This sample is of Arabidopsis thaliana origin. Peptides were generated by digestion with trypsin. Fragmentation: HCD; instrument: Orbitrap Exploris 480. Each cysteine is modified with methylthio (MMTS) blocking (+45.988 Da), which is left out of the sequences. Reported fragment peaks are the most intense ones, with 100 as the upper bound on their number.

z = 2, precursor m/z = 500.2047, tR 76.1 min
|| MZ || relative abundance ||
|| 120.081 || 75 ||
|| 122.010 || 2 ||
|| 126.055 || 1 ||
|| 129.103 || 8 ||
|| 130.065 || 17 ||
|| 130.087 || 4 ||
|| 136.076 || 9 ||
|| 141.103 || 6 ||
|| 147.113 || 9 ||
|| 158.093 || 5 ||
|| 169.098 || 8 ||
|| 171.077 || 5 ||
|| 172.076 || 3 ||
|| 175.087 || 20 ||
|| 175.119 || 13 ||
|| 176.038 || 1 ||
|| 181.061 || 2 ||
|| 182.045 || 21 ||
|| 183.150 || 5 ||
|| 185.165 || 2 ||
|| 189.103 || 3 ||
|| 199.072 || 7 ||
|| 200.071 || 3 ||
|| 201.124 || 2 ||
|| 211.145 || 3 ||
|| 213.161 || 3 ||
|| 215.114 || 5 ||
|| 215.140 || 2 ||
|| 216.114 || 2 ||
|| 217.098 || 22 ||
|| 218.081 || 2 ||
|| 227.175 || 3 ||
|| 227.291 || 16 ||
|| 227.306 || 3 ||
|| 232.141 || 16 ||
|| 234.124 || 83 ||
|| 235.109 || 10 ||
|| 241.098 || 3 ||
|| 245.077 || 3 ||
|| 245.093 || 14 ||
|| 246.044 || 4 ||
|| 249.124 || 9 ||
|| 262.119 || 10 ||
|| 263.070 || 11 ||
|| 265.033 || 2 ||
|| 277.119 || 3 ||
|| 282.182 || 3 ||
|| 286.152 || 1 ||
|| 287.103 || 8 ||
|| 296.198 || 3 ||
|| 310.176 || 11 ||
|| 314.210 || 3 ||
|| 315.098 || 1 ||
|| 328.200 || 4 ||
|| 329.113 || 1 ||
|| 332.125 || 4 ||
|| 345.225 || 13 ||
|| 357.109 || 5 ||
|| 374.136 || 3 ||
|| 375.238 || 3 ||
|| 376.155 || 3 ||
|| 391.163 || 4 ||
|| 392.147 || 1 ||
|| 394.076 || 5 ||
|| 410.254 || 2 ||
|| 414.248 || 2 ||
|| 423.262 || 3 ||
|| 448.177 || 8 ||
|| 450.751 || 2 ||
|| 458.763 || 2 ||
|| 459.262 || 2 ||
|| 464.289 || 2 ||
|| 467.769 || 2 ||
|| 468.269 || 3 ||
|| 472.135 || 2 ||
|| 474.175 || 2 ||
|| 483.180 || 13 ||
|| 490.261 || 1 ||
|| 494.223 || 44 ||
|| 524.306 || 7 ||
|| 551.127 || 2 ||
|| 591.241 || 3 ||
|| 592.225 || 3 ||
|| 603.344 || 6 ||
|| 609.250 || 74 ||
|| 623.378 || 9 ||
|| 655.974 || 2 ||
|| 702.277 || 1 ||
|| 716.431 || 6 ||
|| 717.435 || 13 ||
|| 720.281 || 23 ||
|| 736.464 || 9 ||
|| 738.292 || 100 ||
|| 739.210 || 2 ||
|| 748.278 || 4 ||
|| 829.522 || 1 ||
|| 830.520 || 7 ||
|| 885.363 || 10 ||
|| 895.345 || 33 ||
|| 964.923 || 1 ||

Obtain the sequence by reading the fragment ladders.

From precursor m/z 500.2047 and charge 2+, the neutral mass comes to 998.395 Da.

We read the y series from the C-terminus, starting from water plus a proton (19.018):
y1 175.119: +156.101 = R
y2 232.141: +57.022 = G
y3 345.225: +113.084 = L/I
y4 494.223: +148.998 = C(+45.99)
y5 609.250: +115.027 = D
y6 738.292: +129.042 = E
y7 885.363: +147.071 = F
Step from the final y ion to the whole peptide (MH+): 114.04 = N

b series (read from the N-terminus; start 1.007, a proton):
b2 262.119: +261.112 = tentatively F + N, order unknown
b3 391.163: +129.044 = E

The match is the peptide NFEDCLGR. Its calculated mass is 998.395 Da. These steps cannot tell L from I.

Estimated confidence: 99%
Peak annotations: 175.12 (y1); 232.14 (y2); 345.23 (y3); 494.22 (y4); 609.25 (y5); 738.29 (y6); 885.36 (y7); 262.12 (b2); 391.16 (b3); 158.09 (y1-NH3); 215.11 (y2-NH3); 328.20 (y3-NH3); 591.24 (y5-H2O); 592.23 (y5-NH3); 720.28 (y6-H2O); 245.09 (b2-NH3); 374.14 (b3-NH3); 234.12 (a2); 245.08 (int ED); 249.12 (int FE-CO); 265.03 (int DC); 277.12 (int FE); 392.15 (int FED); 394.08 (int EDC); 120.08 (imm(F))